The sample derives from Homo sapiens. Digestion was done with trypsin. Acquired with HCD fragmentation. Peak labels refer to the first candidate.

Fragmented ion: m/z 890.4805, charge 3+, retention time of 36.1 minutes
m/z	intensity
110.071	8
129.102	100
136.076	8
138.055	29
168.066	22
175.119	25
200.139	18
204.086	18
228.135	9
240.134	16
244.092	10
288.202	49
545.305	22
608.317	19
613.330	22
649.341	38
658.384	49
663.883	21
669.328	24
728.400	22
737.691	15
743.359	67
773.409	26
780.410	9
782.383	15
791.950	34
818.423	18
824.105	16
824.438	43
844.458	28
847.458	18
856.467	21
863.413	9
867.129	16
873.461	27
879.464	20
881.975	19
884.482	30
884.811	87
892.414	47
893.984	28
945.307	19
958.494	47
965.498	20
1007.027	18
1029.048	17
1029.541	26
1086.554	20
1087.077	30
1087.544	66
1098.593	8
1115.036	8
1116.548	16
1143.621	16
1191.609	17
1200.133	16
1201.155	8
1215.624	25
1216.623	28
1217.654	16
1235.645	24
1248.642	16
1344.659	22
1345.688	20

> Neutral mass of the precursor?
Subtract 1.00728 from the m/z and multiply the result by 3: 2668.420 Da.

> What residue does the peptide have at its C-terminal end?
Arginine, symbol R.

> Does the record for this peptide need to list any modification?
Modifications to report: none.

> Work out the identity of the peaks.
175.119 [y1]; 288.202 [y2]; 545.305 [y5]; 658.384 [y6]; 773.409 [y7]; 844.458 [y8]; 958.494 [y9]; 1087.544 [y10]; 1215.624 [y11]; 608.317 [y11(2+)]; 1344.659 [y12]; 1029.048 [y18(2+)]; 1086.554 [y19(2+)]; 1200.133 [y21(2+)]; 1235.645 [y22(2+)]; 200.139 [b2]; 613.330 [b6]; 791.950 [b14(2+)]; 856.467 [b15(2+)]; 1098.593 [b20(2+)]; 1191.609 [b22(2+)]; 847.458 [b15-18(2+)]; 884.482 [p-18(3+)]; 884.811 [p-17(3+)]; 228.135 [NL internal]; 244.092 [EN internal]; 1029.541 [y18(2+) M+1]; 1216.623 [y11 M+1]

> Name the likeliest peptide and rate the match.
AKANLDKNKQTLEKENADLAGELR [confident]

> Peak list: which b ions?
b2, b6, b14, b15, b20 and b22.

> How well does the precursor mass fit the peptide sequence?
The mass error is +2.0 ppm, as the calculated m/z is 890.4787.